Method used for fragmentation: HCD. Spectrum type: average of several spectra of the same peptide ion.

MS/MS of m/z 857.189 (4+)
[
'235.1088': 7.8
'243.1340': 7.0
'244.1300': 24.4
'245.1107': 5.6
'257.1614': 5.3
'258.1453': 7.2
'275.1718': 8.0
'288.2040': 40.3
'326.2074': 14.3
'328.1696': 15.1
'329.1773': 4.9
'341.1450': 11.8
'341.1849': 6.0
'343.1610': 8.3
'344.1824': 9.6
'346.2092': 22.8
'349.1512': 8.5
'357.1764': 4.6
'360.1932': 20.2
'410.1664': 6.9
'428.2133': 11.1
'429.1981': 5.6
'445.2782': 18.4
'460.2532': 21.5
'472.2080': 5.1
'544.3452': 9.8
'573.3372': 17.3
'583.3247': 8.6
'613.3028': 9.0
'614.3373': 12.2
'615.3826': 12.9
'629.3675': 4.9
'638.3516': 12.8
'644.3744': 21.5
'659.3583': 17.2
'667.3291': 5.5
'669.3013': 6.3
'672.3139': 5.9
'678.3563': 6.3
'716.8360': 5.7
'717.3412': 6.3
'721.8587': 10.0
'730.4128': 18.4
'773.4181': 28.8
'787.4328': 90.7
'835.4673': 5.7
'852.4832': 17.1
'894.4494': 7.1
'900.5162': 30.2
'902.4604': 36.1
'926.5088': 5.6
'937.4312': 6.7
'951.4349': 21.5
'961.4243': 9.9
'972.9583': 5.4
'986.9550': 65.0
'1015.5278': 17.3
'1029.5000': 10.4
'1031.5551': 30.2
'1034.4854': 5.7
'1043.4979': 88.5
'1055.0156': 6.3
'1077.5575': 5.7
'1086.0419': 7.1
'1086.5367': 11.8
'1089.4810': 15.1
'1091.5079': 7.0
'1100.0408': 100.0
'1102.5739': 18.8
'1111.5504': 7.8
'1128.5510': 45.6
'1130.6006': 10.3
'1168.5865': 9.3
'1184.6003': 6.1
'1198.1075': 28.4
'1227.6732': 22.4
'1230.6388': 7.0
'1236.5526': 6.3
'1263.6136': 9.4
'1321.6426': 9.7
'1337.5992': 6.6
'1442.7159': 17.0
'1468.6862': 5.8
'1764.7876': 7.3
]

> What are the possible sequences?
#1 Q(pyro)FREQMSAAGFTLAGADHAIIPVMLGDAVVAQK (very strong, 99%)

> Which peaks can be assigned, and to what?
1100.0408	b(21)^2+
787.4328	y(8)
1043.4979	b(20)^2+
986.9550	b(19)^2+
1031.5551	y(10)
900.5162	y(9)
1198.1075	b(23)^2+
346.2092	y(3)
1227.6732	y(12)
951.4349	b(18)^2+
730.4128	y(7)
445.2782	y(4)
659.3583	y(20)^3+
1089.4810	b(10)
328.1696	int(PVM)
615.3826	y(6)
614.3373	y(12)^2+
961.4243	b(8)
544.3452	y(5)
1263.6136	b(24)^2+
613.3028	int(PVMLGD)
343.1610	int(GDAV)
275.1718	y(2)
1764.7876	b(17)
258.1453	y(2)-NH3
1337.5992	b(12)
717.3412	b(13)-NH3^2+
669.3013	b(12)^2+
1236.5526	b(11)
672.3139	b(5)
1034.4854	b(20)-H2O^2+
716.8360	b(13)-H2O^2+
257.1614	y(2)-H2O
472.2080	b(8)-H2O^2+
329.1773	y(3)-NH3
357.1764	int(LGDA)